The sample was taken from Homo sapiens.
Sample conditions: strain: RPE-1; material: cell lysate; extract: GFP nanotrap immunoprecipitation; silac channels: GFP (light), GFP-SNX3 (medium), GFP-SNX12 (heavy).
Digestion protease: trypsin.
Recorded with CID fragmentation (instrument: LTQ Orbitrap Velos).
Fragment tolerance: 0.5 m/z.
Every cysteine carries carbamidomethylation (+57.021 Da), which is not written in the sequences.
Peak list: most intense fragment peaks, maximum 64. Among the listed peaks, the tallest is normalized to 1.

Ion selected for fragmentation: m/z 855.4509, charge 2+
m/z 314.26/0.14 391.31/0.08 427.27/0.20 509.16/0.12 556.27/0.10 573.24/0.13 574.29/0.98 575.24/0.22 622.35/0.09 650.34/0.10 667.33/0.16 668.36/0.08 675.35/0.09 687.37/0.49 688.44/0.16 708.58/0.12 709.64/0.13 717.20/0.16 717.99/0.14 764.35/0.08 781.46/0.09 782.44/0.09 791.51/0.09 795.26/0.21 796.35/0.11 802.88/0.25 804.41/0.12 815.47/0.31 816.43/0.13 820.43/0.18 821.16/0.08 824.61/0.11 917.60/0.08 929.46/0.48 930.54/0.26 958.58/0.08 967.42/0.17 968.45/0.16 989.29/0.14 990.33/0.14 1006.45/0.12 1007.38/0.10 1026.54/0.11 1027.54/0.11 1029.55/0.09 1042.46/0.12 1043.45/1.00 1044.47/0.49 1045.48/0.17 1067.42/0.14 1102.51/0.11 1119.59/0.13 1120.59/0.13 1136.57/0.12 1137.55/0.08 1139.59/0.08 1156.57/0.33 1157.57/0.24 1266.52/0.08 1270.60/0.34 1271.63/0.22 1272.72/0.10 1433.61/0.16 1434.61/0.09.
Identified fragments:
314.26 → y2 +ER[+10.0083]
427.27 → y3 +I
574.29 → y4 +F
687.37 → y5 +I
815.47 → y6 +Q
929.46 → y7 +N
1043.45 → y8 +N
1156.57 → y9 +L
1270.60 → y10 +N
1433.61 → y11 +Y
667.33 → b5
781.46 → b6 +N
391.31 → b6++
1136.57 → b9 +NQI
556.27 → y4-H2O
1026.54 → y8-NH3
1139.59 → y9-NH3
650.34 → b5-NH3
764.35 → b6-NH3
1006.45 → b8-NH3
1119.59 → b9-NH3
1266.52 → b10-NH3
575.24 → y4 M+1
668.36 → b5 M+1
688.44 → y5 M+1
816.43 → y6 M+1
930.54 → y7 M+1
1044.47 → y8 M+1
1137.55 → b9 M+1
1157.57 → y9 M+1
1271.63 → y10 M+1
1434.61 → y11 M+1
Possible sequences: {"YLYNLNNQIFIER[+10.0083]": "confident, 99%"}
Formula: C73[13C]6H118N16[15N]4O22
Calculated mass: 1708.8812 Da
Explained intensity: 65%
Bond coverage: 10 of 12
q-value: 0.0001
Organism: Homo sapiens
Neutral mass: 1708.887 Da
Residues whose order the peaks leave open: Y1-L2, E12-R13